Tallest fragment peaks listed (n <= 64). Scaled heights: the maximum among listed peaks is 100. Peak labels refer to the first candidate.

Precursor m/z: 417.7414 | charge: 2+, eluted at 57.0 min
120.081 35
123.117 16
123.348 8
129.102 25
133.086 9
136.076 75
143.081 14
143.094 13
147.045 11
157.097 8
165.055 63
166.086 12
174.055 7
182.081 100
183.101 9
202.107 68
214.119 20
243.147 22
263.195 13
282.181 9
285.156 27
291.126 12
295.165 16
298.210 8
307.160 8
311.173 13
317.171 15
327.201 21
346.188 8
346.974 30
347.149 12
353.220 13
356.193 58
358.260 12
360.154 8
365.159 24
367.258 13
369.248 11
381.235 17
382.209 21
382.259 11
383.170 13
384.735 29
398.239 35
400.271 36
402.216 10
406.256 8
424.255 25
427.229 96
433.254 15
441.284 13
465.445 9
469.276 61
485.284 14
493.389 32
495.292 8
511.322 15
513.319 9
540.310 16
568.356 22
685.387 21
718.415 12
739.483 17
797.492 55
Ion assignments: y1 +Y (182.081), y2 +L (295.165), b2 +AA (143.081), b3 +A (214.119), b4 +A (285.156), b5 +A (356.193), b6 +A (427.229), b7 +L (540.310), int. ALL (298.210), int. AAAL (327.201), int. AALL (369.248), Imm-Y (136.076)
Sequence: AAAAAALLY
How sure: 98%
Lower-ranked matches: none found
Modifications: none; Molecular formula: C39H63N9O11; Calculated mass: 833.4647 Da; Error: +4.2 ppm; Cleavages seen: 7 of 8; Protein: mRNA decay activator protein ZFP36L2 (ZFP36L2, P47974); Position in protein: 327-335; Taxon: Homo sapiens

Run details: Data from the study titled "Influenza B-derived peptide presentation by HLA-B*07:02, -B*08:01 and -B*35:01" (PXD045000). The sample comes from Homo sapiens. Sample conditions: strain: C1R.B*35:01; material: B-lymphoblastoid cells; genotype: transfected with HLA-B*35:01; treatment: uninfected; extract: HLA class I peptides immunopurified with W6/32 antibody; fraction: pool 1. Sample preparation did not include digestion with a protease. Acquired on Q Exactive.